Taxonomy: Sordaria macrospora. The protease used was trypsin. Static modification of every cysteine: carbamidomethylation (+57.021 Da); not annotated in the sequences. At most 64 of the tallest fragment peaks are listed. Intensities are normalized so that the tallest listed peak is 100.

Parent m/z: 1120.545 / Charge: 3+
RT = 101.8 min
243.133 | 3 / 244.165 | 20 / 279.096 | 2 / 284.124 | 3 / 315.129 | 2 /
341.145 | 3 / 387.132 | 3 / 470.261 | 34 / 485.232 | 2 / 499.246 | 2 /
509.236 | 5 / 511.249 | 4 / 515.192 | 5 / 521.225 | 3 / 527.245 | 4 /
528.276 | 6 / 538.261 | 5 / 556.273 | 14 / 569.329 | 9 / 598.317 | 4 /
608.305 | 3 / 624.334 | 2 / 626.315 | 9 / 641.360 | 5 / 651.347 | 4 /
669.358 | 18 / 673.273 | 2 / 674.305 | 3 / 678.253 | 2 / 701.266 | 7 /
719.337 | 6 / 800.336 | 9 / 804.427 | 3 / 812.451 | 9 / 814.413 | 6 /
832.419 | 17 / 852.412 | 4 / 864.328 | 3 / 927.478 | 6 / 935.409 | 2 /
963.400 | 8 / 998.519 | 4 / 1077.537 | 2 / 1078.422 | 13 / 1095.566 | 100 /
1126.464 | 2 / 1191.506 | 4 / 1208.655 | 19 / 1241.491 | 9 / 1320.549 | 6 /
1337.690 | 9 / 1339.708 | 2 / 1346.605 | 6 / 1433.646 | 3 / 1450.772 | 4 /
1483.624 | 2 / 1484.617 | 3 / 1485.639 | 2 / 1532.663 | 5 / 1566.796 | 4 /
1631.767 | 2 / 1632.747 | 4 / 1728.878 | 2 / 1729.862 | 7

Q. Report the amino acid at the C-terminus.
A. Lysine, symbol K.

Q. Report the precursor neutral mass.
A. With 1.00728 as the proton mass, (m/z − 1.00728) × 3 = 3358.613 Da.

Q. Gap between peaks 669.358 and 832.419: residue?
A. A residue mass of 163.063, that of tyrosine (Y), matches the observed gap of 163.061.

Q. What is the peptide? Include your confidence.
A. AGGEAGLIYPECQWVYDLELPADGSVVPEPK (near certain, 99%)

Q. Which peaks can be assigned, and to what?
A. {"y2+": 244.165, "y4+": 470.261, "y5+": 569.329, "y8+": 812.451, "y9+": 927.478, "y10+": 998.519, "y11+": 1095.566, "y12+": 1208.655, "y13+": 1337.690, "y14+": 1450.772, "y16+": 1728.878, "b4+": 315.129, "b7+": 556.273, "b8+": 669.358, "b9+": 832.419, "b13+": 1346.605, "b15+": 1631.767, "b7-H2O+": 538.261, "b8-H2O+": 651.347, "b9-H2O+": 814.413, "a7+": 528.276, "a8+": 641.360, "a9+": 804.427, "int(LE)": 243.133, "int(YD)": 279.096, "int(PAD)": 284.124, "int(PADG)": 341.145, "int(PEC)": 387.132, "int(PECQ)": 515.192, "int(YDLE)": 521.225, "int(PADGSV)": 527.245, "int(PECQW)": 701.266, "int(PECQWV)": 800.336}

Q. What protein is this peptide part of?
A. Nudix hydrolase domain-containing protein (SMACR_03804, A0A8S9A3X7), residues 239 to 269.